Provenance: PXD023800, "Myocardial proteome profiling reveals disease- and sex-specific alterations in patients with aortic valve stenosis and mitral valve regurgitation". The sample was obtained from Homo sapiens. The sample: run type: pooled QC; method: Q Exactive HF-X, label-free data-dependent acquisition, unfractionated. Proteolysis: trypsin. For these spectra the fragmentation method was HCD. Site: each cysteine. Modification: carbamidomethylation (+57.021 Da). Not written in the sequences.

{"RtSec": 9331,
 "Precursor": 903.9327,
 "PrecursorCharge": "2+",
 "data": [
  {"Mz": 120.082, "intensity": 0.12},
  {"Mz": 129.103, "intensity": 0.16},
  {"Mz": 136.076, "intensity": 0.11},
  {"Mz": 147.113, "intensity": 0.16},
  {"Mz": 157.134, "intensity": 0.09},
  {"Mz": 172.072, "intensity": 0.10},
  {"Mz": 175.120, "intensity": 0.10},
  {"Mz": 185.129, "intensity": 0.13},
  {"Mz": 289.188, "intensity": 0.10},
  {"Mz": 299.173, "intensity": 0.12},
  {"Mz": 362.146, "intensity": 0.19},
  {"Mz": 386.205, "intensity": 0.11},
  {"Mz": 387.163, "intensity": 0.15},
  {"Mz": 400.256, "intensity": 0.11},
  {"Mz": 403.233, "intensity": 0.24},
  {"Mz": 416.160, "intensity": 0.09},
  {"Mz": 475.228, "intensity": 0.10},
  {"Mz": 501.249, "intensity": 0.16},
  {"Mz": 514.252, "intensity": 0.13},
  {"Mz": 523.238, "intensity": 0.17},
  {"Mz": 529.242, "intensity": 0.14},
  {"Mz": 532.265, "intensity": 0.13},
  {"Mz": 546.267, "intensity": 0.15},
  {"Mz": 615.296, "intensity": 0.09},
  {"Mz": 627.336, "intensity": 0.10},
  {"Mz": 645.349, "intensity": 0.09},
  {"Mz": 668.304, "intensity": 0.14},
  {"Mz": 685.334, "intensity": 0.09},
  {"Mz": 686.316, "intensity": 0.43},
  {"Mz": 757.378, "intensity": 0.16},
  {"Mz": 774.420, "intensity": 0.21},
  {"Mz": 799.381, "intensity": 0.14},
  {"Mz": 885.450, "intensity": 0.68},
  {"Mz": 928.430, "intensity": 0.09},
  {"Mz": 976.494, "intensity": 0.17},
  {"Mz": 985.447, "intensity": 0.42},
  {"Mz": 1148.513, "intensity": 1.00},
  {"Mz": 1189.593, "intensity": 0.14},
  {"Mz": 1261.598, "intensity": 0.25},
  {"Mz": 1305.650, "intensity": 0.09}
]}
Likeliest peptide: LANGW[Trp->Kynurenin]IYGEIYSDSSK [good, 90%]
Elemental formula: C81H119N19O28; Intensity explained: 48%; Backbone bonds with an ion: 9 of 15; Measured neutral mass: 1805.851 Da; Order not shown by the fragments: L1-A2, G4-W5, I10-Y11, S12-S15
Fragment assignments: 129.10: y1-H2O | 136.08: imm. Y | 147.11: y1 | 157.13: a2 | 172.07: internal NG | 185.13: b2 | 299.17: b3 | 362.15: internal NGW[Trp->Kynurenin] | 475.23: internal NGW[Trp->Kynurenin]I | 523.24: y5 | 529.24: b5-NH3 | 546.27: b5 | 799.38: y7 | 928.43: y8 | 985.45: y9 | 1148.51: y10 | 1261.60: y11